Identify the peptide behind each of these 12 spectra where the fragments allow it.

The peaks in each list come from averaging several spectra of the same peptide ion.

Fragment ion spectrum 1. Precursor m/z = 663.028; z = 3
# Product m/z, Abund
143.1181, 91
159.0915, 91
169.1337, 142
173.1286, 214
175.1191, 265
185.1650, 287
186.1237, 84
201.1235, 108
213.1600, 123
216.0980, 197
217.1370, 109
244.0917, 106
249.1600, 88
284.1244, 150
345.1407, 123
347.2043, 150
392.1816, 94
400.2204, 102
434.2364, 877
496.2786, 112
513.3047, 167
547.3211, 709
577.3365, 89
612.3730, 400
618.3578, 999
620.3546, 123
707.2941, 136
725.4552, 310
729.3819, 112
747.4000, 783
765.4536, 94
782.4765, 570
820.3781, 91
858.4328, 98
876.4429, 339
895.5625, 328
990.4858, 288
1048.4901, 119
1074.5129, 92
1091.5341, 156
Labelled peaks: 175.1191 = y1 | 347.2043 = y3 | 434.2364 = y4 | 547.3211 = y5 | 618.3578 = y6 | 747.4000 = y7 | 876.4429 = y8 | 990.4858 = y9 | 1091.5341 = y10 | 213.1600 = b2 | 858.4328 = y8-H2O | 1074.5129 = y10-NH3 | 496.2786 = b4-H2O | 765.4536 = b7-H2O | 185.1650 = a2 | 173.1286 = int(IS-CO) | 201.1235 = int(IS) | 216.0980 = int(TN) | 244.0917 = int(NE) | 345.1407 = int(TNE)
Call: LVDK(cm)VIGITNEEAISTAR
Conf.: secure, 99%
Theoretical neutral mass: 1986.0633 Da
Cleavages seen: 10 of 17
Species: Escherichia coli
Stretches of unproven order: L1-V2, D3-I8, T16-A17

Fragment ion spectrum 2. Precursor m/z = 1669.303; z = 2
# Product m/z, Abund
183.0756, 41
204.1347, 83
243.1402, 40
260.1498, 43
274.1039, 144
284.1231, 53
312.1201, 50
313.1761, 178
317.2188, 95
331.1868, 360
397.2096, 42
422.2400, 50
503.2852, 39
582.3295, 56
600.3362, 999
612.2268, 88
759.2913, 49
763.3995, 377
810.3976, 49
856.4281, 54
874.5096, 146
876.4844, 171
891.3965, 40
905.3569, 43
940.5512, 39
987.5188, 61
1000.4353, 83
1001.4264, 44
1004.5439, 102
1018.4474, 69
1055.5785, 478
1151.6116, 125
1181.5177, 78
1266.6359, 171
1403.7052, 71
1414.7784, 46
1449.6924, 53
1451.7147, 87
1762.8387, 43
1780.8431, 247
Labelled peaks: 204.1347 = y2 | 317.2188 = y3 | 503.2852 = y5 | 600.3362 = y6 | 763.3995 = y7 | 876.4844 = y8 | 1004.5439 = y9 | 1151.6116 = y10 | 1266.6359 = y11 | 1451.7147 = y13 | 1780.8431 = y16 | 582.3295 = y6-H2O | 987.5188 = y9-NH3 | 1762.8387 = y16-H2O | 284.1231 = int(PGE) | 397.2096 = int(PGEL)
Call: M(ox)SRTIFC(cam)TFLQREAEGQDFQLYPGELGK
Conf.: probable, 90%
Theoretical neutral mass: 3336.5907 Da
Cleavages seen: 11 of 27
Species: Escherichia coli
Stretches of unproven order: M1-R12, E13-E15, G16-Q17, G24-E25, G27-K28

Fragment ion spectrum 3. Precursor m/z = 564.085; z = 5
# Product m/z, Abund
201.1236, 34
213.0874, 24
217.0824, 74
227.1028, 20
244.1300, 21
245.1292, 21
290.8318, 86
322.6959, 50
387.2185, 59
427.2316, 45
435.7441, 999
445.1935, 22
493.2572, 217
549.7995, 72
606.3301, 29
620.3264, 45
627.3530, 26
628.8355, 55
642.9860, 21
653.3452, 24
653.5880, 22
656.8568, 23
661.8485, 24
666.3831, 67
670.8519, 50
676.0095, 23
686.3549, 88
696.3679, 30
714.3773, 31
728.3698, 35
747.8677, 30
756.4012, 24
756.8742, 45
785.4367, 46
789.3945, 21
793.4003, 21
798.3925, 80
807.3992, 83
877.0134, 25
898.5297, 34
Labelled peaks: 322.6959 = y5²⁺ | 387.2185 = y6²⁺ | 435.7441 = y7²⁺ | 290.8318 = y7³⁺ | 493.2572 = y8²⁺ | 549.7995 = y9²⁺ | 628.8355 = y11²⁺ | 217.0824 = b2 | 445.1935 = b4 | 785.4367 = b7 | 898.5297 = b8 | 627.3530 = y5-NH3 | 756.4012 = y6-NH3 | 427.2316 = y7-NH3²⁺ | 620.3264 = y11-NH3²⁺ | 213.0874 = int(DP) | 227.1028 = int(PE) | 244.1300 = int(DK) | 696.3679 = int(PEEAIR)
Call: TDLDKLVIEM(ox)ET(ac)NGTIDPEEAIRR
Conf.: probable, 90%
Theoretical neutral mass: 2815.3910 Da
Cleavages seen: 10 of 23
Species: Escherichia coli
Stretches of unproven order: T1-D2, L3-D4, K5-V7, E9-N13, G14-T15, E20-R24

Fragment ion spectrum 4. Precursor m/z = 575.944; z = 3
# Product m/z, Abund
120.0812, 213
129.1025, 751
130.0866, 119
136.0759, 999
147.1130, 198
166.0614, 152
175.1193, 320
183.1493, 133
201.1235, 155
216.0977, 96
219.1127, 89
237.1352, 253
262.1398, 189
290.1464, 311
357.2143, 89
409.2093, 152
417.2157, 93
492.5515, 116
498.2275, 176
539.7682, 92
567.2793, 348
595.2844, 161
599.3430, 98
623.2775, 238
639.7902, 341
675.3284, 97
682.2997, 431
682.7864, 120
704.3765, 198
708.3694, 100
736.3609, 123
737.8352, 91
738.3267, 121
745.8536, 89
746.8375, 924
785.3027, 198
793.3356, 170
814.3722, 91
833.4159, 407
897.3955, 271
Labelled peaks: 147.1130 = y1 | 262.1398 = y2 | 409.2093 = y3 | 567.2793 = y5 | 682.2997 = y6 | 897.3955 = y8 | 357.2143 = b3 | 599.3430 = b5 | 129.1025 = y1-H2O | 130.0866 = y1-NH3 | 793.3356 = y7-NH3 | 120.0812 = immonium F
Call: LKDLETQ(deam)SQDGTFDK
Conf.: secure, 98%
Theoretical neutral mass: 1724.8105 Da
Cleavages seen: 8 of 14
Species: Escherichia coli
Stretches of unproven order: L1-D3, L4-E5, T6-Q7, S8-Q9, G11-T12

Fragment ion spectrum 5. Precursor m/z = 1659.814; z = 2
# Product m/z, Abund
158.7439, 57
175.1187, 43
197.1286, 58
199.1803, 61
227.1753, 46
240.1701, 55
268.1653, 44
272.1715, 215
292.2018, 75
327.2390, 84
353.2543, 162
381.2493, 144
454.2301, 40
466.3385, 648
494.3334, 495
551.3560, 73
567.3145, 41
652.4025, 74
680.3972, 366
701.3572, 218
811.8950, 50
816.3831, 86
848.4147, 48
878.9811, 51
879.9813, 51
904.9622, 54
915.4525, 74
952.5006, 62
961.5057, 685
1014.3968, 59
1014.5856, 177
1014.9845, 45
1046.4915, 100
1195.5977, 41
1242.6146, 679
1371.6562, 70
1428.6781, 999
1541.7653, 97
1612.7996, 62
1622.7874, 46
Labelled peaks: 175.1187 = y1 | 272.1715 = y2 | 701.3572 = y6 | 816.3831 = y7 | 915.4525 = y8 | 1046.4915 = y9 | 1242.6146 = y11 | 1371.6562 = y12 | 1428.6781 = y13 | 1541.7653 = y14 | 1612.7996 = y15 | 197.1286 = int(PV) | 199.1803 = int(LL-CO) | 227.1753 = int(LL)
Call: QDRSAYANAAERLLM(ox)AIGEPVMVDTAQEPR
Conf.: probable, 90%
Theoretical neutral mass: 3317.6133 Da
Cleavages seen: 11 of 29
Species: Escherichia coli
Stretches of unproven order: Q1-M15, P20-V21, T25-E28

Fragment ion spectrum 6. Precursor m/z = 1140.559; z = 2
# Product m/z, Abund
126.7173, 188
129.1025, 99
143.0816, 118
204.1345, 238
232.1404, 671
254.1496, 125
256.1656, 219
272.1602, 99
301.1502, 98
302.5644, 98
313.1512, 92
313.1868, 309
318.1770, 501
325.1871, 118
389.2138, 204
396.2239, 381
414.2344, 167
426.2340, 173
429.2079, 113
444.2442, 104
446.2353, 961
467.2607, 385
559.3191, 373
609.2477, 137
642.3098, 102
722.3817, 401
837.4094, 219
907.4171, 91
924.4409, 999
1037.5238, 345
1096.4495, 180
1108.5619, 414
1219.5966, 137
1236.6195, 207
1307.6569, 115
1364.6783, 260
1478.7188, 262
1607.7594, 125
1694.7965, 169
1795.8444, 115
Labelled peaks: 204.1345 = y2 | 318.1770 = y3 | 389.2138 = y4 | 446.2353 = y5 | 559.3191 = y6 | 722.3817 = y7 | 837.4094 = y8 | 924.4409 = y9 | 1037.5238 = y10 | 1108.5619 = y11 | 1236.6195 = y12 | 1307.6569 = y13 | 1364.6783 = y14 | 1478.7188 = y15 | 1607.7594 = y16 | 1694.7965 = y17 | 1795.8444 = y18 | 143.0816 = b1 | 256.1656 = b2 | 313.1868 = b3 | 414.2344 = b4 | 129.1025 = y1-H2O | 301.1502 = y3-NH3 | 429.2079 = y5-NH3 | 907.4171 = y9-NH3 | 1219.5966 = y12-NH3 | 396.2239 = b4-H2O | 467.2607 = b5-H2O | 254.1496 = int(IGT-H2O) | 272.1602 = int(IGT)
Call: (carb)-VIGTATSENGAQAISDYLGANGK
Conf.: secure, 99%
Theoretical neutral mass: 2279.1030 Da
Cleavages seen: 21 of 22
Species: Escherichia coli
Stretches of unproven order: G22-K23

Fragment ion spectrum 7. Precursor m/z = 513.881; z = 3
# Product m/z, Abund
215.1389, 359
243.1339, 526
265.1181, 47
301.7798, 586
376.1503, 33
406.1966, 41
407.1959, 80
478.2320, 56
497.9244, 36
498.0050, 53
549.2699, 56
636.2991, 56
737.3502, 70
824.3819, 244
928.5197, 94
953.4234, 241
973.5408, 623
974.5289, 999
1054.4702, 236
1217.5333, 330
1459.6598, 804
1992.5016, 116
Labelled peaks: 407.1959 = y3 | 478.2320 = y4 | 549.2699 = y5 | 636.2991 = y6 | 737.3502 = y7 | 824.3819 = y8 | 953.4234 = y9 | 1054.4702 = y10 | 243.1339 = b2 | 215.1389 = a2
Call: IEY(ph)TESTSAAMEK
Conf.: probable, 95%
Theoretical neutral mass: 1538.6212 Da
Cleavages seen: 9 of 12
Species: Escherichia coli
Stretches of unproven order: I1-E2, M11-K13

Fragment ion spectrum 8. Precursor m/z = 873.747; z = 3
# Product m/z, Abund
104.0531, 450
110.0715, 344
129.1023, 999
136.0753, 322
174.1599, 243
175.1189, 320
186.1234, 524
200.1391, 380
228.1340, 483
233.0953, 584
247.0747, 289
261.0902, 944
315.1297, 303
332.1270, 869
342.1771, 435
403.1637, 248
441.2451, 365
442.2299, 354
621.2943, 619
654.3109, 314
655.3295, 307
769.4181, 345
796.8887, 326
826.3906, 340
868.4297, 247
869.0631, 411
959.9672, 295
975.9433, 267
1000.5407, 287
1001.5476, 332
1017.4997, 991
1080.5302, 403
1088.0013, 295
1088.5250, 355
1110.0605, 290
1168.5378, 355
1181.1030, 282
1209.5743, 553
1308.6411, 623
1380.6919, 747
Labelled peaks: 175.1189 = y1 | 975.9433 = y17²⁺ | 315.1297 = b4 | 826.3906 = b16²⁺ | 1088.0013 = y19-NH3²⁺ | 104.0531 = immonium M | 110.0715 = immonium H | 136.0753 = immonium Y
Call: ADAGIQLGEHGYHNTSAMLSVEYR
Conf.: uncertain, 60%

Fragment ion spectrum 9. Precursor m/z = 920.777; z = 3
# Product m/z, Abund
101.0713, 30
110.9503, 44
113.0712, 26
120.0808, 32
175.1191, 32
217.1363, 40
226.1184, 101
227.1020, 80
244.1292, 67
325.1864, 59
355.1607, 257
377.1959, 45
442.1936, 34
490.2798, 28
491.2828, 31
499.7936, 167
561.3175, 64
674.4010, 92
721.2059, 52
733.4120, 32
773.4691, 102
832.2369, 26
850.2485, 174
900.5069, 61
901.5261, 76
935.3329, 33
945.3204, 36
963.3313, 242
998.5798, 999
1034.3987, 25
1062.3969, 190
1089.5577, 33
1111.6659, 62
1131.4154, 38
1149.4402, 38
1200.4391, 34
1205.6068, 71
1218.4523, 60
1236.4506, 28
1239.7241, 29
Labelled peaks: 175.1191 = y1 | 377.1959 = y3 | 490.2798 = y4 | 561.3175 = y5 | 674.4010 = y6 | 773.4691 = y7 | 901.5261 = y8 | 998.5798 = y9 | 499.7936 = y9²⁺ | 1111.6659 = y10 | 1239.7241 = y11 | 733.4120 = y13²⁺ | 491.2828 = y9-NH3²⁺ | 226.1184 = int(PQ) | 227.1020 = int(PE) | 325.1864 = int(PQV) | 355.1607 = int(PEQ) | 442.1936 = int(SPEQ) | 101.0713 = immonium Q
Call: ECSHYC(cam)ELVSSPEQIPQVLAIAMR
Conf.: probable, 90%
Theoretical neutral mass: 2759.3081 Da
Cleavages seen: 11 of 23
Species: Escherichia coli
Stretches of unproven order: E1-S11, P12-E13, A22-M23

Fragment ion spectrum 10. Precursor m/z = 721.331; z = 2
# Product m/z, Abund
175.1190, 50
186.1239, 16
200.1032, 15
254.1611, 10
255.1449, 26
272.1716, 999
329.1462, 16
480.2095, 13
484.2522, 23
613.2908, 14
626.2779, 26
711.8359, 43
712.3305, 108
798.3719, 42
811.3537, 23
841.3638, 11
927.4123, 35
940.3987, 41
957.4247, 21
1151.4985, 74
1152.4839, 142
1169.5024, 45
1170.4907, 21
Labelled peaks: 175.1190 = y1 | 272.1716 = y2 | 484.2522 = y4 | 613.2908 = y5 | 798.3719 = y7 | 927.4123 = y8 | 200.1032 = b2 | 329.1462 = b3 | 1170.4907 = b10 | 254.1611 = y2-H2O | 255.1449 = y2-NH3 | 626.2779 = b5-H2O | 811.3537 = b7-H2O | 940.3987 = b8-H2O | 1152.4839 = b10-H2O | 712.3305 = precursor-H2O²⁺
Call: QAEK(cm)EGQEPDPR
Conf.: secure, 99%
Theoretical neutral mass: 1440.6481 Da
Cleavages seen: 8 of 11
Species: Escherichia coli
Stretches of unproven order: Q1-A2, G6-Q7, P9-D10

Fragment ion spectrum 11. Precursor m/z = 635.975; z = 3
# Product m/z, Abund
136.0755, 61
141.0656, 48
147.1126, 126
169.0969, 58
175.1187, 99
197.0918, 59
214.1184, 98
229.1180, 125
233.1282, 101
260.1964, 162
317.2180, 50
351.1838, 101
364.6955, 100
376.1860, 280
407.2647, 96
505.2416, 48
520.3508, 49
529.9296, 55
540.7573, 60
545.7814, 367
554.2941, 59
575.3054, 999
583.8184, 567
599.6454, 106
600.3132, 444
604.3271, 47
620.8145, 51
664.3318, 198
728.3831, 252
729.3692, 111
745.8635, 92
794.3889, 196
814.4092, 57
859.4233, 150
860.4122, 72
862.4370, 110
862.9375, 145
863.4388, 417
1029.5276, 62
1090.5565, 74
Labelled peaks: 175.1187 = y1 | 728.3831 = y6 | 364.6955 = y6²⁺ | 859.4233 = y7 | 1029.5276 = y9 | 214.1184 = b2 | 197.0918 = b2-NH3 | 136.0755 = immonium Y | 860.4122 = y7 isotope
Call: VNPYSAGM(cam)GLMPGHVYR
Conf.: probable, 85%
Theoretical neutral mass: 1904.9026 Da
Cleavages seen: 5 of 16
Species: Escherichia coli
Stretches of unproven order: V1-N2, P3-M8, G9-L10, P12-Y16

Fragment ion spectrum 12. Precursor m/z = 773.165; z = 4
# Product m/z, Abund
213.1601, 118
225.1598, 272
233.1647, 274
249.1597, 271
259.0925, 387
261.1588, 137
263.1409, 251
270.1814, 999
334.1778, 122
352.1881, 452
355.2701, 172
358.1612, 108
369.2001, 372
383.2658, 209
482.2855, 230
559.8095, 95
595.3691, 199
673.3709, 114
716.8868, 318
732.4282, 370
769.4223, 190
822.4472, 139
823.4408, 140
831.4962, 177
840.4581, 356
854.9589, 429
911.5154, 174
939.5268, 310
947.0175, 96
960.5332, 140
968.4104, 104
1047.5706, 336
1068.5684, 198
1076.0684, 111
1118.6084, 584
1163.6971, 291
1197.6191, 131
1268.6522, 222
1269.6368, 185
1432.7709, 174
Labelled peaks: 369.2001 = y2 | 482.2855 = y3 | 595.3691 = y4 | 732.4282 = y5 | 831.4962 = y6 | 960.5332 = y7 | 1047.5706 = y8 | 1118.6084 = y9 | 559.8095 = y9²⁺ | 673.3709 = y11²⁺ | 1432.7709 = y12 | 716.8868 = y12²⁺ | 854.9589 = y14²⁺ | 947.0175 = y16²⁺ | 1076.0684 = y18²⁺ | 270.1814 = b3 | 383.2658 = b4 | 769.4223 = b9 | 840.4581 = b10 | 939.5268 = b11 | 1068.5684 = b12 | 1197.6191 = b13 | 1268.6522 = b14 | 822.4472 = b10-H2O | 355.2701 = a4 | 213.1601 = int(VI) | 259.0925 = int(EE) | 358.1612 = int(VEE) | 823.4408 = b10-H2O isotope | 1269.6368 = b14 isotope
Call: VAVIGGGNTAVEEALYLSNIASEVHLIH(cam)R
Conf.: secure, 99%
Theoretical neutral mass: 3088.6305 Da
Cleavages seen: 19 of 28
Species: Escherichia coli
Stretches of unproven order: V1-V3, G5-T9, Y16-L17, N19-I20, H28-R29

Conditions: The sample analysed here came from Escherichia coli. Note that fragmentation was by HCD.